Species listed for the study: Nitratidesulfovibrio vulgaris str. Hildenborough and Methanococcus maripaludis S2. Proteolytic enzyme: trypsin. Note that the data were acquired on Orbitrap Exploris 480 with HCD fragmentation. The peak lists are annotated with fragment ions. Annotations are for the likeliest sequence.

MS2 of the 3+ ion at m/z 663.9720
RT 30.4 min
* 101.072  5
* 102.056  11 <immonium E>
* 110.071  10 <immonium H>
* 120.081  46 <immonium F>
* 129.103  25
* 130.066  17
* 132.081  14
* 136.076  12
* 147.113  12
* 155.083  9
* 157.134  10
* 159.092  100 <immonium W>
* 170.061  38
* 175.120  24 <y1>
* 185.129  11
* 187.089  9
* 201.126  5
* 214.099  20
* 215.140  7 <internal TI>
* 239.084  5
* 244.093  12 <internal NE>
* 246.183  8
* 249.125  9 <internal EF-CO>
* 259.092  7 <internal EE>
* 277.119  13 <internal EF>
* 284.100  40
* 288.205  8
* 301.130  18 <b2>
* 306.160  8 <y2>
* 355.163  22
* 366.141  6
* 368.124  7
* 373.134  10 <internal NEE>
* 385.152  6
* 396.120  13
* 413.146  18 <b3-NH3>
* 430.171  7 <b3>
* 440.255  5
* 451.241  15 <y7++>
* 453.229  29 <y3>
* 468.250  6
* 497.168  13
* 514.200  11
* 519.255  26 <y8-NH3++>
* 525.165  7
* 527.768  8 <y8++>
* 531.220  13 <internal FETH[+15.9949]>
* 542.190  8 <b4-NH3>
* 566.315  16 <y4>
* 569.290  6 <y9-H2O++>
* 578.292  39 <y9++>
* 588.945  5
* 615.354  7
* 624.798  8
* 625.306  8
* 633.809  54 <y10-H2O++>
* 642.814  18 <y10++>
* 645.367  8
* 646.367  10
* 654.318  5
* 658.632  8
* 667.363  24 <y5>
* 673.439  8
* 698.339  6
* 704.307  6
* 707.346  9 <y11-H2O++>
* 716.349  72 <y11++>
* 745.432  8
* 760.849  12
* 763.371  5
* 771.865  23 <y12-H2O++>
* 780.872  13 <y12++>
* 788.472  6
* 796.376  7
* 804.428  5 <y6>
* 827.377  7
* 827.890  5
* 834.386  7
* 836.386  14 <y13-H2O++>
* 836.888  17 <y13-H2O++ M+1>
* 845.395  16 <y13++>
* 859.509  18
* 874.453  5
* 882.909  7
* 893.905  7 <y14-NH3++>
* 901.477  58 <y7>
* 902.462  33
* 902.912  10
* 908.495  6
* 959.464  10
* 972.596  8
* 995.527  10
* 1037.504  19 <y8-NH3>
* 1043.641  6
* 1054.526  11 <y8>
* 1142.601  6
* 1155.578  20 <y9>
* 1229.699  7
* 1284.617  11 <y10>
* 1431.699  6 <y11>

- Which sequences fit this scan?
  WNEEFETH[+15.9949]PHTIFMR
Reliability: near certain